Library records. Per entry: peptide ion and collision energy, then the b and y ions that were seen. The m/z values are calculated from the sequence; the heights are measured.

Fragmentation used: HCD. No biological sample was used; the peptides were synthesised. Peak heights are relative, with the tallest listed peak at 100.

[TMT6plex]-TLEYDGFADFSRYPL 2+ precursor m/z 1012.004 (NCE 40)
1579.7063 / 3 "y13"
1450.6637 / 5 "y12"
1287.6005 / 3 "y11"
1241.5887 / 24 "b9"
1172.5735 / 48 "y10"
1126.5618 / 7 "b8"
1115.5520 / 3 "y9"
1055.5247 / 14 "b7"
968.4836 / 4 "y8"
908.4563 / 42 "b6"
897.4465 / 6 "y7"
851.4348 / 51 "b5"
816.3988 / 4 "b12^2"
782.4196 / 75 "y6"
736.4079 / 17 "b4"
635.3511 / 9 "y5"
573.3445 / 74 "b3"
548.3191 / 8 "y4"
444.3019 / 46 "b2"
392.2180 / 14 "y3"
331.2179 / 100 "b1"
229.1547 / 83 "y2"

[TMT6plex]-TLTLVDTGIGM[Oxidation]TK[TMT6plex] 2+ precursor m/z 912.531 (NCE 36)
1493.8446 / 5 "y12"
1380.7606 / 7 "y11"
1279.7129 / 6 "y10"
1200.7037 / 15 "b10"
1166.6288 / 14 "y9"
1143.6823 / 27 "b9"
1067.5604 / 16 "y8"
1030.5981 / 28 "b8"
973.5767 / 22 "b7"
952.5335 / 20 "y7"
872.5291 / 100 "b6"
851.4858 / 10 "y6"
794.4644 / 5 "y5"
757.5021 / 62 "b5"
681.3802 / 19 "y4"
658.4337 / 85 "b4"
624.3588 / 5 "y3"
545.3496 / 87 "b3"
477.3234 / 34 "y2"
444.3019 / 56 "b2"
376.2757 / 63 "y1"
331.2179 / 68 "b1"

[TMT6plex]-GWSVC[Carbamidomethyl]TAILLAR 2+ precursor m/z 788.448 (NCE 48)
1103.6241 / 4 "y10"
1016.5921 / 6 "y9"
991.4869 / 36 "b7"
920.4498 / 36 "b6"
917.5237 / 9 "y8"
819.4021 / 38 "b5"
757.4930 / 9 "y7"
659.3714 / 52 "b4"
656.4454 / 11 "y6"
585.4083 / 4 "y5"
560.3030 / 80 "b3"
473.2710 / 35 "b2"
472.3242 / 14 "y4"
359.2401 / 11 "y3"
287.1917 / 73 "b1"
246.1561 / 15 "y2"
175.1190 / 100 "y1"

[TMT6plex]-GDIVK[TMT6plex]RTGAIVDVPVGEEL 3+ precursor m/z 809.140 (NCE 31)
1147.6597 / 2 "b18^2"
1083.1383 / 10 "b17^2"
1070.1147 / 1 "y18^2"
1018.6171 / 7 "b16^2"
990.1063 / 15 "b15^2"
940.5721 / 7 "b14^2"
892.0457 / 48 "b13^2"
842.5115 / 100 "b12^2"
784.9980 / 4 "b11^2"
742.3981 / 5 "y7"
735.4639 / 5 "b10^2"
678.9218 / 3 "b9^2"
643.3297 / 18 "y6"
447.2086 / 2 "y4"
402.2186 / 3 "b2"
261.1445 / 6 "y2"
132.1019 / 4 "y1"

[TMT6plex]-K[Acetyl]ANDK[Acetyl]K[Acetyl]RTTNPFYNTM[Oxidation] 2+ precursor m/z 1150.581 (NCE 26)
1900.8857 / 3 "y15"
1600.7788 / 25 "y12"
1512.8331 / 33 "b10"
1398.7903 / 10 "b9"
1260.5677 / 5 "y10"
1196.6949 / 8 "b7"
1068.0577 / 90 "b15^2"
1040.5938 / 12 "b6"
1017.5339 / 79 "b14^2"
960.5125 / 96 "b13^2"
902.3713 / 10 "y7"
878.9808 / 47 "b12^2"
870.4882 / 10 "b5"
805.4466 / 7 "b11^2"
788.3284 / 63 "y6"
756.9202 / 31 "b10^2"
700.3827 / 100 "b4"
585.3558 / 14 "b3"
544.2072 / 12 "y4"
471.3128 / 17 "b2"
400.2757 / 42 "b1"
381.1439 / 14 "y3"
267.1009 / 16 "y2"
166.0532 / 5 "y1"

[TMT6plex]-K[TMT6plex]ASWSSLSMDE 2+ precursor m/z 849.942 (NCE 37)
1305.7567 / 2 "b8"
1218.7247 / 3 "b7"
1105.6406 / 12 "b6"
1018.6086 / 8 "b5"
931.5765 / 6 "b4"
776.4157 / 11 "b10^2"
745.4973 / 11 "b3"
658.4652 / 8 "b2"
653.3820 / 33 "b8^2"
609.8660 / 31 "b7^2"
587.4281 / 19 "b1"
553.3240 / 100 "b6^2"
509.8079 / 67 "b5^2"
394.1279 / 3 "y3"
263.0874 / 33 "y2"
148.0604 / 7 "y1"

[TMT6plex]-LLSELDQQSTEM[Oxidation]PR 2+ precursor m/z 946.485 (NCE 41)
1243.6731 / 2 "b9"
1028.5825 / 11 "b7"
900.5240 / 38 "b6"
785.4970 / 17 "b5"
672.4130 / 45 "b4"
543.3704 / 26 "b3"
456.3383 / 44 "b2"
419.2071 / 2 "y3"
343.2543 / 100 "b1"
272.1717 / 44 "y2"
175.1190 / 26 "y1"

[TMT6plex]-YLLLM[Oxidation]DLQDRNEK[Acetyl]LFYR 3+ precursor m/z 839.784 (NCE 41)
1011.5258 / 21 "y7"
994.5481 / 10 "b6"
897.4829 / 15 "y6"
768.4403 / 30 "y5"
762.4019 / 91 "y11^2"
732.4857 / 47 "b4"
619.4017 / 100 "b3"
598.3348 / 17 "y4"
584.3171 / 60 "y8^2"
506.3176 / 88 "b2"
485.2507 / 22 "y3"
393.2336 / 85 "b1"
338.1823 / 16 "y2"
175.1190 / 92 "y1"

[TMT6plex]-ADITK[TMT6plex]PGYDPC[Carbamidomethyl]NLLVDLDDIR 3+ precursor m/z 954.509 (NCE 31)
1874.8953 / 2 "y16"
1557.7577 / 1 "y13"
1442.7308 / 34 "y12"
1419.7885 / 5 "b9"
1345.6780 / 1 "y11"
1344.2037 / 2 "b20^2"
1304.7615 / 1 "b8"
1287.6617 / 14 "b19^2"
1281.1595 / 1 "y20^2"
1230.1483 / 3 "b18^2"
1223.6461 / 3 "y19^2"
1185.6473 / 2 "y10"
1172.6348 / 1 "b17^2"
1167.1041 / 1 "y18^2"
1116.5802 / 12 "y17^2"
1116.0928 / 10 "b16^2"
1071.6045 / 2 "y9"
1058.5792 / 5 "b15^2"
1009.0450 / 7 "b14^2"
987.6239 / 5 "b5"
958.5204 / 3 "y8"
952.5031 / 7 "b13^2"
937.9513 / 2 "y16^2"
895.9610 / 5 "b12^2"
845.4363 / 4 "y7"
838.9396 / 2 "b11^2"
746.3679 / 3 "y6"
721.8690 / 1 "y12^2"
710.3978 / 100 "b9^2"
652.8843 / 5 "b8^2"
631.3409 / 11 "y5"
630.3660 / 2 "b4"
571.3527 / 2 "b7^2"
529.3184 / 2 "b3"
494.3156 / 12 "b5^2"
416.2343 / 8 "b2"
403.2299 / 7 "y3"
301.2073 / 2 "b1"
288.2030 / 35 "y2"
175.1190 / 5 "y1"

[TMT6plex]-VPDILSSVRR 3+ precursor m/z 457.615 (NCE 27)
767.4865 / 2 "b5"
717.4366 / 1 "y6"
654.4024 / 19 "b4"
604.3525 / 10 "y5"
598.8636 / 16 "b9^2"
541.3184 / 53 "b3"
521.8038 / 13 "y9^2"
517.3205 / 3 "y4"
430.2885 / 1 "y3"
415.7640 / 100 "y7^2"
359.2219 / 6 "y6^2"
331.2201 / 2 "y2"
329.2386 / 9 "b1"
302.6799 / 5 "y5^2"
259.1639 / 2 "y4^2"
215.6479 / 1 "y3^2"
175.1190 / 12 "y1"

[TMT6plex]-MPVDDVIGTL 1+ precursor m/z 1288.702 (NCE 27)
1157.6074 / 36 "b9"
1056.5597 / 28 "b8"
999.5382 / 100 "b7"
928.4986 / 40 "y9"
886.4542 / 77 "b6"
787.3857 / 84 "b5"
672.3588 / 76 "b4"
557.3318 / 20 "b3"
403.2551 / 2 "y4"
361.2107 / 54 "b1"

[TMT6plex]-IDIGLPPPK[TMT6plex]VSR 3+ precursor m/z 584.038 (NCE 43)
1407.8522 / 1 "y11"
1179.7411 / 5 "y9"
1122.7196 / 2 "y8"
1009.6356 / 33 "y7"
912.5828 / 24 "y6"
838.5236 / 1 "b6"
815.5300 / 17 "y5"
788.4974 / 2 "b11^2"
741.4708 / 38 "b5"
718.4773 / 2 "y4"
695.4471 / 2 "b9^2"
646.9162 / 2 "y10^2"
628.3867 / 100 "b4"
590.3742 / 3 "y9^2"
571.3653 / 19 "b3"
505.3214 / 58 "y7^2"
458.2812 / 90 "b2"
456.7950 / 37 "y6^2"
408.2687 / 7 "y5^2"
361.2194 / 3 "y3"
343.2543 / 21 "b1"
262.1510 / 4 "y2"
175.1190 / 26 "y1"

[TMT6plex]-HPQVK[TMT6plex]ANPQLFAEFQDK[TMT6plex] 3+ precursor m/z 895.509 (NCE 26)
1636.8533 / 6 "y12"
1571.9423 / 2 "b10"
1565.8162 / 6 "y11"
1458.8582 / 3 "b9"
1451.7732 / 29 "y10"
1354.7205 / 3 "y9"
1233.7468 / 15 "b7"
1226.6619 / 20 "y8"
1159.6490 / 67 "y16^2"
1119.7039 / 4 "b6"
1113.5778 / 38 "y7"
1111.1227 / 1 "y15^2"
1097.6123 / 3 "b15^2"
1048.6667 / 5 "b5"
1047.0934 / 5 "y14^2"
1033.5830 / 4 "b14^2"
997.5592 / 7 "y13^2"
966.5094 / 35 "y6"
960.0488 / 13 "b13^2"
860.0090 / 19 "b11^2"
786.4747 / 32 "b10^2"
766.4297 / 32 "y4"
729.9327 / 47 "b9^2"
726.3903 / 3 "y10^2"
691.4089 / 7 "b4"
665.9034 / 7 "b8^2"
619.3613 / 20 "y3"
617.3770 / 49 "b7^2"
592.3405 / 7 "b3"
560.3556 / 11 "b6^2"
524.8370 / 11 "b5^2"
491.3027 / 16 "y2"
464.2819 / 1 "b2"
376.2757 / 65 "y1"
367.2291 / 100 "b1"